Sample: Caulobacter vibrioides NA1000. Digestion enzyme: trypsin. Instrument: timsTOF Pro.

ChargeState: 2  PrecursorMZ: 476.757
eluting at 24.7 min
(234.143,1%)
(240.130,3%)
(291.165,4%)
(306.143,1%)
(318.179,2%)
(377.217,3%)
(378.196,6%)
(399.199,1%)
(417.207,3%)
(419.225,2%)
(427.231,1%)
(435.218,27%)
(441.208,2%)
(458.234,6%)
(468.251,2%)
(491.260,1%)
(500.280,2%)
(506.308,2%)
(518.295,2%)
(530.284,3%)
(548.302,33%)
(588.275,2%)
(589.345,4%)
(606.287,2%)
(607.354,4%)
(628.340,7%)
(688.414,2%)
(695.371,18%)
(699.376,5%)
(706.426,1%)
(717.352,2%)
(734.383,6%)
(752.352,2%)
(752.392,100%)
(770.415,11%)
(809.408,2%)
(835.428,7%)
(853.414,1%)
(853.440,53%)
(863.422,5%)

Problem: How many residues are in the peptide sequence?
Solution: 10 amino acid residues.

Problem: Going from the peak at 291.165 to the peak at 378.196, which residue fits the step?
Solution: The residue mass of serine (S) is 87.032, which matches the gap of 87.031.

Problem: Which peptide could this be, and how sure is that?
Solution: VTGFLGSGSK, probability 99%

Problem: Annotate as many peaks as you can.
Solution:
- 234.143: y2+
- 291.165: y3+
- 378.196: y4+
- 435.218: y5+
- 548.302: y6+
- 695.371: y7+
- 752.392: y8+
- 853.440: y9+
- 518.295: b5+
- 417.207: y5-H2O+
- 530.284: y6-H2O+
- 734.383: y8-H2O+
- 835.428: y9-H2O+
- 240.130: b3-H2O+
- 500.280: b5-H2O+
- 306.143: TGF internal
- 318.179: GFL internal
- 419.225: TGFL internal